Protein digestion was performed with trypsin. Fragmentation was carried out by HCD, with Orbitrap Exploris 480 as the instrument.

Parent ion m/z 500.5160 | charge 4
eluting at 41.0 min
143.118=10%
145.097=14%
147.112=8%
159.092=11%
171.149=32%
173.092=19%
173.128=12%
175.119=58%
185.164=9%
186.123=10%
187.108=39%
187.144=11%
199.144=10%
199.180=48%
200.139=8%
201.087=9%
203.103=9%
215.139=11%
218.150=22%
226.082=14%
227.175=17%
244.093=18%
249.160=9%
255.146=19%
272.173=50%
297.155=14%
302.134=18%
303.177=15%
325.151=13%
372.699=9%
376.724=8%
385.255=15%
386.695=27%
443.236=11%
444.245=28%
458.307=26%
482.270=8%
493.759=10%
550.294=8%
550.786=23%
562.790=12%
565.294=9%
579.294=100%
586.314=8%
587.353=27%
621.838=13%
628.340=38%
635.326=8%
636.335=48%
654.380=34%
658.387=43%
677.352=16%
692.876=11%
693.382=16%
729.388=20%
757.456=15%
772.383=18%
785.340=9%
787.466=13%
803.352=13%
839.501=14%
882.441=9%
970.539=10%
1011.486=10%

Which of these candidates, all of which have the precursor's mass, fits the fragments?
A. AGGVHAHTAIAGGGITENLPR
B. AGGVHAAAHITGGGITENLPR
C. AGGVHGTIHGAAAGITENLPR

Candidate B. The b and y ions that match come to 8 for A, 12 for B and 8 for C.

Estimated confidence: 0.99
Fragment annotation: y1 = 175.119; y2-NH3 = 255.146; y2 = 272.173; y3 = 385.255; b9^2 = 386.695; b10^2 = 443.236; y4-NH3 = 482.270; b11^2 = 493.759; b13^2 = 550.786; b14^2 = 579.294; y5 = 628.340; b8 = 635.326; b16-H2O^2 = 677.352; y6 = 729.388; b9 = 772.383
Looks chimeric with: ILTAEMGKPLPEAK, charge 3, m/z 499.95; its peaks: y1 = 147.112; y2 = 218.150; b2 = 227.175; y4 = 444.245; y6 = 654.380; y8 = 839.501; y9 = 970.539